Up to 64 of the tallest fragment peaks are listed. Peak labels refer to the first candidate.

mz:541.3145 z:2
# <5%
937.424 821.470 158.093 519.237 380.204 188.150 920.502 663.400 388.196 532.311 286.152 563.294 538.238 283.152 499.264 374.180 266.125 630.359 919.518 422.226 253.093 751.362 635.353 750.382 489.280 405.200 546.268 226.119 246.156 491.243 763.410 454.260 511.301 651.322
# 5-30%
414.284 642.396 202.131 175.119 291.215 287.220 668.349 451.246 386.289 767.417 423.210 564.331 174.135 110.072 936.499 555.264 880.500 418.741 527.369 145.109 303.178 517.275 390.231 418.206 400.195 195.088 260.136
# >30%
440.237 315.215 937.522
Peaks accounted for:
* 175.12 = y1
* 246.16 = y2
* 303.18 = y3
* 440.24 = y4
* 555.26 = y5
* 668.35 = y6
* 767.42 = y7
* 880.50 = y8
* 202.13 = b1
* 315.22 = b2
* 414.28 = b3
* 527.37 = b4
* 642.40 = b5
* 390.23 = b6++
* 418.74 = b7++
* 454.26 = b8++
* 158.09 = y1-NH3
* 286.15 = y3-NH3
* 422.23 = y4-H2O
* 423.21 = y4-NH3
* 538.24 = y5-NH3
* 651.32 = y6-NH3
* 174.14 = a1
* 287.22 = a2
* 386.29 = a3
* 532.31 = p-H2O++
* 195.09 = internal-HG
* 253.09 = internal-DH
* 266.13 = internal-HGA
* 110.07 = imm H
* 145.11 = whole tag
Call: (itraq4)-GLVLDHGAR, probability 99%
PTMs: an iTRAQ 4-plex tag on the N-terminus; Calculated mass: 1080.6162 Da; Error: -1.6 ppm; Matched intensity: 70%; Measured neutral mass: 1080.614 Da

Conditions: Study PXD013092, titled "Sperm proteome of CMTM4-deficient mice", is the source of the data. Sampled organism(s): Mus musculus. Cleaved with trypsin. Data acquired on Q Exactive.